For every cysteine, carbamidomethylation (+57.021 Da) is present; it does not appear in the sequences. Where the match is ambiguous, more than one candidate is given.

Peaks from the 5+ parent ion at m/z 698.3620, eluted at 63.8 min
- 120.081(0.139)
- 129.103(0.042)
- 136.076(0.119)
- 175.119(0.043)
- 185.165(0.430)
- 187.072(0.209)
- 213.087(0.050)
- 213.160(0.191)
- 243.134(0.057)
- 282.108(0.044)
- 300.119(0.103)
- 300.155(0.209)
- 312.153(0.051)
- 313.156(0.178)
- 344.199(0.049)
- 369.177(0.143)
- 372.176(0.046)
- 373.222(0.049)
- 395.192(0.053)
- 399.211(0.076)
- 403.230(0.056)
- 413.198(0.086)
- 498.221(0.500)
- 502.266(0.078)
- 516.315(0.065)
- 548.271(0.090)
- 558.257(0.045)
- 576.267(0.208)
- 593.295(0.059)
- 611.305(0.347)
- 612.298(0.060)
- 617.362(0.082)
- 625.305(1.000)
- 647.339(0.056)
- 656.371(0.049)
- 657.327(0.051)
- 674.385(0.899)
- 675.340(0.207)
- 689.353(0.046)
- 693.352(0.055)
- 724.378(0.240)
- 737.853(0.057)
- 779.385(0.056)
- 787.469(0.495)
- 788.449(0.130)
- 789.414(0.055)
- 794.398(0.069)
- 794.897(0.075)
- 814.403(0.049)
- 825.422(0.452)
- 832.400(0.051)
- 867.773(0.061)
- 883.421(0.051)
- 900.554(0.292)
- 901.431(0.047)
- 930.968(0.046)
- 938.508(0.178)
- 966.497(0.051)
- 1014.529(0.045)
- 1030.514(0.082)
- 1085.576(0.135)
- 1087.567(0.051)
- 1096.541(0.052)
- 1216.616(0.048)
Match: LVPDSLYVPFKEPSQSLLEEMFLTVPESHR
Conf.: 90%
Mods: none | Chemical formula: C160H247N37O48S | Cleavages seen: 12 of 29 | Source protein: Cerebellar degeneration-related protein 2 (CDR2, Q01850) | Species: Homo sapiens | Observed mass: 3486.774 Da
Peaks accounted for: 625.305 [y5] | 825.422 [y7] | 185.165 [a2] | 724.378 [y6] | 576.267 [internal PDSLY] | 675.340 [internal PDSLYV] | 213.160 [b2] | 313.156 [y5 2+] | 938.508 [y8] | 120.081 [imm(F)] | 1085.576 [y9] | 136.076 [imm(Y)] | 300.119 [internal PDS] | 502.266 [internal PFKE] | 399.211 [y3] | 794.897 [y13 2+ isotope] | 794.398 [y13 2+] | 867.773 [y22 3+] | 737.853 [y12 2+] | 373.222 [internal PFK] | 344.199 [internal VPF] | 1216.616 [y10] | 372.176 [internal LEE] | 282.108 [internal PDS-H2O] | 175.119 [y1]

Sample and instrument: Species: Homo sapiens. Protein digestion was performed with trypsin. The peptide ions were fragmented by HCD.